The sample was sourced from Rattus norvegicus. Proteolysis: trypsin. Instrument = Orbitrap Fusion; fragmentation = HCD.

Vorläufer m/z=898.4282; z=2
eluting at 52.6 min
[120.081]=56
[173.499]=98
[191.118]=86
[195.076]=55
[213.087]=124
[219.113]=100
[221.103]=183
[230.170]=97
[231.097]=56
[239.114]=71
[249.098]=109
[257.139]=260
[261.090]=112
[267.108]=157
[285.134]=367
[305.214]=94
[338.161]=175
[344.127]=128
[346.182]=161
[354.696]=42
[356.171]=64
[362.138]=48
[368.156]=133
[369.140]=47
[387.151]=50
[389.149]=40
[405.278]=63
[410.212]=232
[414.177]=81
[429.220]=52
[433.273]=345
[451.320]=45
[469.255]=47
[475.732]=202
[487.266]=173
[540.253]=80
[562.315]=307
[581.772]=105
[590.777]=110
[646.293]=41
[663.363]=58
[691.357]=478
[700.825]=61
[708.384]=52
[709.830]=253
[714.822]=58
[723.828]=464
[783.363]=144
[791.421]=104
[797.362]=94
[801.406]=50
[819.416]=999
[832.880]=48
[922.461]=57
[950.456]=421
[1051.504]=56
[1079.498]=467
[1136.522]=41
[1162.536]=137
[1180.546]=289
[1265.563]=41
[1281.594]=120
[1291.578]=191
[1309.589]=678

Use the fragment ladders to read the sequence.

The precursor at m/z 898.4282 with charge 2+ has a neutral mass of 1794.842 Da.

Take a proton (1.007) as the start and read the b series from the N-terminus:
b1 433.273: +432.266 = Q with the terminal +304.21
b2 562.315: +129.042 = E
b3 691.357: +129.042 = E
b4 819.416: +128.059 = Q
b5 950.456: +131.040 = M
b6 1079.498: +129.042 = E
b7 1180.546: +101.048 = T
b8 1309.589: +129.043 = E
From the final b ion to the full peptide (MH+, water subtracted): 468.25 = residues not identified by this step

The steps fix (tmtpro)-QEEQMETE[468.25], where a mass stands for residues that they leave open.

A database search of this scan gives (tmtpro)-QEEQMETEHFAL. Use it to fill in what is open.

468.25 = HFAL (calculated 468.249)
Whole peptide: calculated 1794.842 Da, measured 1794.842.

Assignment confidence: 0.99
Annotation: 120.081 is F immonium | 191.118 is int FA-CO | 213.087 is int ET-H2O | 219.113 is int FA | 231.097 is int ET | 239.114 is int EH-CO | 249.098 is int EH-H2O | 257.139 is int HF-CO | 261.090 is int ME | 267.108 is int EH | 285.134 is int HF | 305.214 is cleaved tag | 344.127 is int MET-H2O | 356.171 is int HFA | 362.138 is int MET | 368.156 is int TEH | 369.140 is int EEQ-H2O | 387.151 is int EEQ | 389.149 is int EQM | 405.278 is a1 | 414.177 is int EHF | 433.273 is b1 | 469.255 is y4-H2O | 487.266 is y4 | 562.315 is b2 | 663.363 is a3 | 691.357 is b3 | 714.822 is b9-H2O++ | 723.828 is b9++ | 791.421 is a4 | 797.362 is b10++ | 801.406 is b4-H2O | 819.416 is b4 | 832.880 is b11++ | 922.461 is a5 | 950.456 is b5 | 1051.504 is a6 | 1079.498 is b6 | 1162.536 is b7-H2O | 1180.546 is b7 | 1281.594 is a8 | 1291.578 is b8-H2O | 1309.589 is b8